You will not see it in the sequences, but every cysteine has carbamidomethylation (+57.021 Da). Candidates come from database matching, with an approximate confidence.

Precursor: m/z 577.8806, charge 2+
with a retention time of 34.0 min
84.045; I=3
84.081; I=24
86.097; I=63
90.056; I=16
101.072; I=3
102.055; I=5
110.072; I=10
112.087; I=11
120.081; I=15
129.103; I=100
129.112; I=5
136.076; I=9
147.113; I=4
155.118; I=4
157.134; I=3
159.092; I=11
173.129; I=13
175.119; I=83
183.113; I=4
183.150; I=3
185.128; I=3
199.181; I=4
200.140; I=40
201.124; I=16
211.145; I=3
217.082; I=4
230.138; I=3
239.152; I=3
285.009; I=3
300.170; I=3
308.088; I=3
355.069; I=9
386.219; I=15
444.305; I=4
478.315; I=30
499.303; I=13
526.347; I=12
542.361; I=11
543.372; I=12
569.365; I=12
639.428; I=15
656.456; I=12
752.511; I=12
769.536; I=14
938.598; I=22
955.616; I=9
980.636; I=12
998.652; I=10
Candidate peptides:
* AKWLIVLRR	0.99
Modifications: none
Molecular formula: C55H95N17O10
Calculated mass: 1153.7448 Da
Precursor error: +1.6 ppm
Share of listed intensity explained: 64%
Bonds covered: 7 of 8
Protein match: Membrane protein (MXAN_6083, Q1CZF5)
Position in protein: 79-87
Protein's organism: Myxococcus xanthus
Neutral mass: 1153.747 Da
What each peak is: 84.081 immonium K-NH3 | 86.097 immonium L/I | 112.087 immonium R-NH3 | 129.112 immonium R | 159.092 immonium W | 175.119 y1 | 183.113 b2-NH3 | 200.140 b2 | 300.170 int WL | 386.219 b3 | 444.305 y3 | 478.315 y7^2+ | 499.303 b4 | 526.347 y4-NH3 | 542.361 y8^2+ | 543.372 y4 | 569.365 precursor-NH3^2+ | 639.428 y5-NH3 | 656.456 y5 | 752.511 y6-NH3 | 769.536 y6 | 938.598 y7-NH3 | 955.616 y7 | 980.636 b8

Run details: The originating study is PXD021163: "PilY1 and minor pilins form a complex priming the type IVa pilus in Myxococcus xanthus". The biological source of the sample is Myxococcus xanthus DK 1622. The digesting enzyme was trypsin. Mass spectrometer used: Q Exactive.